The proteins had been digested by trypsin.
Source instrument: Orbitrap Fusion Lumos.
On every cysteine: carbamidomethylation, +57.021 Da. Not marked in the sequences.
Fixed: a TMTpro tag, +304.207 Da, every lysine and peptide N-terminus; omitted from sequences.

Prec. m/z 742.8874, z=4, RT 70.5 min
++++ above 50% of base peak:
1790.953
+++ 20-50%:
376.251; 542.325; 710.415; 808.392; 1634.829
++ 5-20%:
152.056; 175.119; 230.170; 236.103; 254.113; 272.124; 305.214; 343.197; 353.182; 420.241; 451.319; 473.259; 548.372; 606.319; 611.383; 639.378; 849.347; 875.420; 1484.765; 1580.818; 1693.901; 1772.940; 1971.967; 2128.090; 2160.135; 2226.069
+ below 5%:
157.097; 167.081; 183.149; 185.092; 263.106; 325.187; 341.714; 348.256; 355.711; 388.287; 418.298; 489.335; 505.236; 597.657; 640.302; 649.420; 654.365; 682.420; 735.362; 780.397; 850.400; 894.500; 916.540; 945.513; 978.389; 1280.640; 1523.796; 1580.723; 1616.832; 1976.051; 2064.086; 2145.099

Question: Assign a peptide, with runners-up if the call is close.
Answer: {"APS(ph)PAPSSVPLGSEKPSSVSQDR": "secure"}

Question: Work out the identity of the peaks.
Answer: 157.10: int(PS-CO), 167.08: int(PS-H2O), 175.12: y1, 185.09: int(PS), 254.11: int(PSS-H2O), 272.12: int(PSS), 305.21: cleaved tag, 348.26: a1, 353.18: int(PAPS), 376.25: b1, 505.24: y4, 542.33: b3-H3PO4, 597.66: y14+++, 639.38: b4-H3PO4, 640.30: b3, 654.37: y9++, 710.42: b5-H3PO4, 780.40: a5, 808.39: b5, 875.42: y8, 894.50: b7-H3PO4, 916.54: int(PLGSEK), 945.51: y15++, 1484.77: precursor++, 1523.80: y11, 1580.82: y12, 1693.90: y13, 1772.94: y14-H2O, 1790.95: y14, 2064.09: y17

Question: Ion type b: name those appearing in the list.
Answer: b1, b3 and b5.

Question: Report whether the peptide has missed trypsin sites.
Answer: No missed cleavages.

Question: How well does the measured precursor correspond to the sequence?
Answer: Computed m/z 742.8873, giving +0.2 ppm error.

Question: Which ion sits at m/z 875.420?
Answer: You are looking at y8 at m/z 875.420, which corresponds to the last 8 residues (PSSVSQDR), charge 1+.